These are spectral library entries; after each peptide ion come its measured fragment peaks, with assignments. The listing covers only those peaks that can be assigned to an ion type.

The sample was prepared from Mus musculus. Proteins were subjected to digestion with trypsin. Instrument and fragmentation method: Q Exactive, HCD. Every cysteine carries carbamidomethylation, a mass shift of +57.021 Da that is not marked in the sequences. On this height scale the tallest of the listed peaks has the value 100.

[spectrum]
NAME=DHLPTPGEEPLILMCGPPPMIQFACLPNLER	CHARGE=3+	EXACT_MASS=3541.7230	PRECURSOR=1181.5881
peak,MZ,I,annotation
1,891.955,100,y(15)²⁺
2,628.342,75,y(5)
3,1247.629,60,y(10)
4,1685.855,52,y(14)
5,1760.856,49,b(16)
6,1299.656,49,b(12)
7,1588.810,48,y(13)
8,1119.583,46,y(9)
9,976.427,44,b(9)
10,843.421,42,y(14)²⁺
11,972.491,39,y(8)
12,901.456,33,y(7)
13,1782.899,33,y(15)
14,1186.579,30,b(11)
15,1412.739,29,b(13)
16,1839.909,25,y(16)
17,253.094,23,b(2)
18,707.379,13,b(13)²⁺ 13C
19,564.278,13,b(5)
20,1360.694,13,y(11)
21,650.334,12,b(12)²⁺
22,366.178,12,b(3)
23,1999.970,12,y(17)
24,741.429,11,y(6)
25,706.879,11,b(13)²⁺
26,847.393,11,b(8)
27,1491.725,10,y(12)
28,920.472,10,y(16)²⁺
29,1543.792,10,b(14)
30,324.229,9,int PLI
31,413.166,8,int PGEE
32,611.265,8,int PTPGEE
33,482.228,7,int PTPGE
34,423.209,7,int PPPM
Estimated confidence: secure, 99%

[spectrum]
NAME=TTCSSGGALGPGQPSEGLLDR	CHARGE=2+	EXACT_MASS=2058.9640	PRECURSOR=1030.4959
peak,MZ,I,annotation
1,1225.622,100,y(12)
2,886.462,80,y(8)
3,1168.599,59,y(11)
4,1338.712,34,y(13)
5,573.337,19,y(5)
6,1523.782,14,y(16)
7,1409.750,12,y(14)
8,1466.763,12,y(15)
9,817.350,9,b(9)-H2O
10,175.119,9,y(1)
11,704.266,8,b(8)-H2O
12,1697.849,8,y(18)
13,835.359,5,b(9)
14,722.278,4,b(8)
15,403.232,4,y(3)
16,1610.831,4,y(17)
17,1174.531,4,b(13)
18,290.147,3,y(2)
19,892.385,3,b(10)
20,1207.604,3,y(12)-H2O
21,345.125,3,b(3)-H2O
22,869.437,3,y(8)-NH3
23,1021.984,3,parent-NH3²⁺
Estimated confidence: secure, 99%

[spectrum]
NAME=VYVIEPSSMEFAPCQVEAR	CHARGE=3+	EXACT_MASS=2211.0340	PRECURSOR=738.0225
peak,MZ,I,annotation
1,859.407,100,y(7)
2,430.208,39,y(7)²⁺
3,235.144,25,a(2)
4,263.139,24,b(2)
5,930.450,22,y(8)
6,1077.526,18,y(9)
7,532.211,15,int PSSME
8,362.206,14,b(3)
9,762.359,13,y(6)
10,246.156,10,y(2)
11,602.325,9,y(5)
12,245.131,5,b(2)-H2O
13,1135.539,4,b(10)
14,175.119,4,y(1)
15,679.278,4,int PSSMEF
16,465.727,4,y(8)²⁺
17,585.309,4,y(5)-NH3
18,261.089,3,int ME
19,254.114,3,int PSS-H2O
20,375.198,3,y(3)
21,258.091,3,int PC
22,1337.594,3,y(11)
23,386.151,3,int PCQ
24,604.337,3,b(5)
25,474.269,3,y(4)
26,485.220,3,int PCQV
27,272.122,2,int PSS
28,342.200,2,int VIE
29,685.297,2,int PCQVEA
30,505.264,2,int YVIE
31,243.134,2,int IE
32,230.096,2,int PC-CO
33,185.093,2,int PS
Estimated confidence: secure, 99%

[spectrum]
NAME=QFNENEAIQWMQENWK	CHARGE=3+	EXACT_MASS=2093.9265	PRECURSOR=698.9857
peak,MZ,I,annotation
1,1021.459,100,y(7)
2,835.375,79,y(6)
3,159.092,63,imm W
4,833.341,44,b(7)
5,704.338,43,y(5)
6,687.308,40,y(5)-NH3
7,745.280,36,b(6)-NH3
8,1132.494,35,y(8)-NH3
9,816.325,34,b(7)-NH3
10,447.235,32,y(3)
11,762.301,29,b(6)
12,815.333,18,b(7)-H2O
13,1149.525,17,y(8)
14,576.276,16,y(4)
15,242.149,14,int IQ
16,244.091,13,int NE
17,373.146,10,b(3)-NH3
18,929.415,10,b(8)-NH3
19,147.112,10,y(1)
20,315.131,10,int NEA
21,333.191,9,y(2)
22,216.098,7,int NE-CO
Estimated confidence: secure, 99%